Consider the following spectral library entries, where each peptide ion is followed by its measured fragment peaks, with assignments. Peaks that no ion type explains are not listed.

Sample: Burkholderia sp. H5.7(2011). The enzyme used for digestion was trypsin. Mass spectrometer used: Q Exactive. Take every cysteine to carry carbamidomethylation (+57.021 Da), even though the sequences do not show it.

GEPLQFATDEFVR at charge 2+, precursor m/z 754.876
pk 120.0812 1720 "F immonium", pk 159.0765 1786 "a2",
pk 175.1192 4026 "y1", pk 187.0715 1981 "b2",
pk 274.1866 657 "y2", pk 284.1239 3358 "b3",
pk 339.2029 9999 "int PLQ", pk 369.2129 872 "a4",
pk 397.2094 880 "b4", pk 421.2572 1663 "y3",
pk 486.2714 1084 "int PLQF", pk 525.2644 689 "b5",
pk 547.7681 1154 "y9-H2O^2", pk 550.2991 3758 "y4",
pk 653.3347 716 "y11-NH3^2", pk 655.3134 535 "b6-NH3",
pk 661.8424 574 "y11^2", pk 665.3245 1902 "y5",
pk 766.3755 4300 "y6", pk 837.4109 7313 "y7",
pk 967.4636 726 "y8-NH3", pk 984.4794 9161 "y8",
pk 1094.5244 750 "y9-H2O", pk 1095.5182 3450 "y9-NH3",
pk 1112.5387 4066 "y9", pk 1225.6367 973 "y10"
How sure: secure

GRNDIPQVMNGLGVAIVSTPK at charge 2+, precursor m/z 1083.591
pk 226.1183 480 "int PQ", pk 226.1544 1756 "y2-H2O",
pk 244.1650 9999 "y2", pk 325.1867 356 "int PQV",
pk 345.2133 2161 "y3", pk 414.2330 371 "y4-H2O",
pk 432.2437 2037 "y4", pk 443.1986 4762 "b4",
pk 531.3121 1955 "y5", pk 539.2614 297 "b5-NH3",
pk 556.2822 5832 "b5", pk 591.7881 867 "b11^2",
pk 644.3975 1046 "y6", pk 676.8436 1393 "b13^2",
pk 715.4355 1248 "y7", pk 717.8589 335 "b14-NH3^2",
pk 726.3695 1534 "b14^2", pk 752.8865 309 "b15-H2O^2",
pk 753.3838 1223 "b15-NH3^2", pk 761.8943 3624 "b15^2",
pk 781.3978 468 "b7", pk 818.4350 1717 "b16^2",
pk 852.4644 313 "a8", pk 867.9684 354 "b17^2",
pk 871.5272 980 "y9", pk 880.4640 1844 "b8",
pk 1011.4982 1071 "b9", pk 1041.6248 309 "y11",
pk 1074.5948 1468 "p-H2O^2", pk 1075.0796 2186 "p-NH3^2",
pk 1125.5540 956 "b10", pk 1182.5645 426 "b11",
pk 1286.7153 839 "y13", pk 1295.6635 1288 "b12",
pk 1352.6865 405 "b13", pk 1451.7433 1586 "b14",
pk 1522.7672 1880 "b15", pk 1610.8958 2351 "y16",
pk 1635.8517 1370 "b16", pk 1706.9351 775 "y17-NH3",
pk 1723.9677 1185 "y17", pk 1734.9287 2294 "b17",
pk 1821.9408 1107 "b18", pk 1895.0170 943 "a19",
pk 1904.9902 1043 "b19-H2O", pk 1922.9946 3001 "b19"
How sure: secure